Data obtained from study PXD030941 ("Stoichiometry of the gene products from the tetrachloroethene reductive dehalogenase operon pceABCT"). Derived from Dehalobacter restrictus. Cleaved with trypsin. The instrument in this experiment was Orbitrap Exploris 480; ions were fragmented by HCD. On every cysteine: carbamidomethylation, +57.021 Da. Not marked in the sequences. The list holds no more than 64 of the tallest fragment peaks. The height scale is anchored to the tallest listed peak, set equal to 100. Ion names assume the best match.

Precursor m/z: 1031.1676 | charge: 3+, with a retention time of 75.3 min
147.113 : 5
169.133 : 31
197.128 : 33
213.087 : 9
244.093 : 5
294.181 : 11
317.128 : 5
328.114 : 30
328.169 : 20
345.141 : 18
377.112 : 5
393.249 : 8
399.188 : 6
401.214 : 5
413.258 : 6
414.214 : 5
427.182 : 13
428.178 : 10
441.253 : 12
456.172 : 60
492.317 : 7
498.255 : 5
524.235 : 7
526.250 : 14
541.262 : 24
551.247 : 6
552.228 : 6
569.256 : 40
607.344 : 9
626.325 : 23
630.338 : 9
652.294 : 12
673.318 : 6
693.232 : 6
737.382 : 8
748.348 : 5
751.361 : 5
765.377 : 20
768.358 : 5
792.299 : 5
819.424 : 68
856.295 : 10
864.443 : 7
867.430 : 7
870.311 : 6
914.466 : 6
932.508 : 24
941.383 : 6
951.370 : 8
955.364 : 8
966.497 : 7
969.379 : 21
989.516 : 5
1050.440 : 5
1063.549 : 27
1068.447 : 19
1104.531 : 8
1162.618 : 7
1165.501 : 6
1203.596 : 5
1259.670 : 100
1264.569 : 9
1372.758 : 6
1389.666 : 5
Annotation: y1 = 147.113; y2 = 294.181; y3 = 393.249; y3²⁺ = 197.128; y4 = 492.317; y5 = 607.344; y7 = 819.424; y8 = 932.508; y9 = 1063.549; y10 = 1162.618; y11 = 1259.670; y11²⁺ = 630.338; y12 = 1372.758; y16²⁺ = 914.466; b7 = 870.311; b8 = 969.379; b9 = 1068.447; b10 = 1165.501; b11 = 1264.569; y7-H2O²⁺ = 401.214; b8-H2O = 951.370; b9-H2O = 1050.440; a8 = 941.383; internal-PD = 213.087; internal-DQ = 244.093; internal-CGV = 317.128; internal-PDD = 328.114; internal-PVM = 328.169; internal-CDT = 377.112; internal-VPDD = 427.182; internal-LPVM = 441.253; internal-PDDQ = 456.172; internal-PVPDD = 524.235; internal-PDDVV = 526.250; internal-PDDQL = 569.256; internal-PVPDDQ = 652.294; internal-PDDVVF = 673.318
Sequence: IYCDTCGVVPVPDDQLPVMLPDDVVFK (99%)
PTMs: only the fixed ones; Molecular formula: C138H215N31O43S3; Matched intensity: 72%; From protein: Leucine--tRNA ligase (leuS, A0A857DHK9); Taxon: Dehalobacter restrictus; Precursor neutral mass: 3090.481 Da; Specificity: one end was not made by the enzyme; Residues whose order the peaks leave open: I1-G7, P12-Q15, P21-D22